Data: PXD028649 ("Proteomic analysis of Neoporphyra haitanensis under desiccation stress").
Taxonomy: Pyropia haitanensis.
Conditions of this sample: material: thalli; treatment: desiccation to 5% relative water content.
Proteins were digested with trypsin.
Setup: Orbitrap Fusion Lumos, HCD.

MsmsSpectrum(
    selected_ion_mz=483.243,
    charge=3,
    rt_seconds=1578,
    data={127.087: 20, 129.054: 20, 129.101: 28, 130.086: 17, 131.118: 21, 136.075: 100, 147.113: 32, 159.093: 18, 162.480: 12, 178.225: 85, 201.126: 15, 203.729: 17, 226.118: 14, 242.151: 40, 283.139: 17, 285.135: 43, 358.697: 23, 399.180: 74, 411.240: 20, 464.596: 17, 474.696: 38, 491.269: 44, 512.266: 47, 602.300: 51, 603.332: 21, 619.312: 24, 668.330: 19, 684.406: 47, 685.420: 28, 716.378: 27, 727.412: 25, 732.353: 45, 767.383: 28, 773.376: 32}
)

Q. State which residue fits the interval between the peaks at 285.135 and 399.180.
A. The separation is 114.045, consistent with asparagine (N) at residue mass 114.043.

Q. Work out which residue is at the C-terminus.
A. Lysine (K)

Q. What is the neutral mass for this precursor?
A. The value is 1446.707 Da, the product of (m/z − 1.00728) and 3.

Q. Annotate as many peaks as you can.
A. [(147.113, "y1 +K"), (491.269, "y4 +GTW"), (716.378, "y6 +PQ"), (358.697, "y6++"), (285.135, "b2 +FH"), (399.180, "b3 +N"), (512.266, "b4 +I"), (732.353, "b6 +YG"), (130.086, "y1-NH3"), (602.300, "y5-NH3"), (136.075, "imm Y"), (159.093, "imm W")]

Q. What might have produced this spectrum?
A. FHNIYGPQGTWK - 99%